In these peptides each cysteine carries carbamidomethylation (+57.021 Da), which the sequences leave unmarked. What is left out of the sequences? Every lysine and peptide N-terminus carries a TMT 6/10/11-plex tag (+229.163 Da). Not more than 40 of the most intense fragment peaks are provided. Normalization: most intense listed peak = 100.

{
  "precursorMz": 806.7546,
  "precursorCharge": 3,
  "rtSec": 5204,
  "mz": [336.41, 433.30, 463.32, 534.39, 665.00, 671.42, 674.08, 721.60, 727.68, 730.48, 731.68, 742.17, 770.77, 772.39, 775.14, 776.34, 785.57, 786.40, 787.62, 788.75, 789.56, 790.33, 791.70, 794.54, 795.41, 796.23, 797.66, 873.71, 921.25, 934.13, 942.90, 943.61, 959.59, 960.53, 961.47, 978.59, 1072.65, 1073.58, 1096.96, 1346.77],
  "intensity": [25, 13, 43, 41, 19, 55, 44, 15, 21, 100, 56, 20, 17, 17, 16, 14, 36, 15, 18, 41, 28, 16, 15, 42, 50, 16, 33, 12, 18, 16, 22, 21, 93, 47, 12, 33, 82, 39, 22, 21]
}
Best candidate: VNSNSLDLPSSSDTTHASK, very strong
Monoisotopic mass: 2417.2440 Da
Mass error: -0.8 ppm
Matched intensity: 56%
Bonds covered: 6 of 18
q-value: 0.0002
Protein match: Neuron navigator 1 (NAV1, Q8NEY1)
Location: 804-822
Precursor neutral mass: 2417.242 Da
Matched peaks: y2 at 463.32, y3 at 534.39, y4 at 671.42, y4(2+) at 336.41, y5 at 772.39, y11 at 1346.77, y11(2+) at 674.08, y12(2+) at 730.48, b7 at 959.59, b8 at 1072.65, b16(2+) at 942.90, b17(2+) at 978.59, y11-H2O(2+) at 665.00, y12-H2O(2+) at 721.60, b16-H2O(2+) at 934.13, b7 isotope at 960.53, b8 isotope at 1073.58

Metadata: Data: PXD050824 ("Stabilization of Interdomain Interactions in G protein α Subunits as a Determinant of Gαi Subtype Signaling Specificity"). Material from Homo sapiens was analysed. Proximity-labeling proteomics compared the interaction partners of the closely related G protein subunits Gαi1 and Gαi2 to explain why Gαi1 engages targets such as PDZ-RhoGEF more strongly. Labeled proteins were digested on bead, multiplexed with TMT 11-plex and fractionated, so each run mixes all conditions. Enzymatic digestion was performed using trypsin. Measured on Orbitrap Fusion (CID). MS2 resolution: low (0.5 m/z tolerance).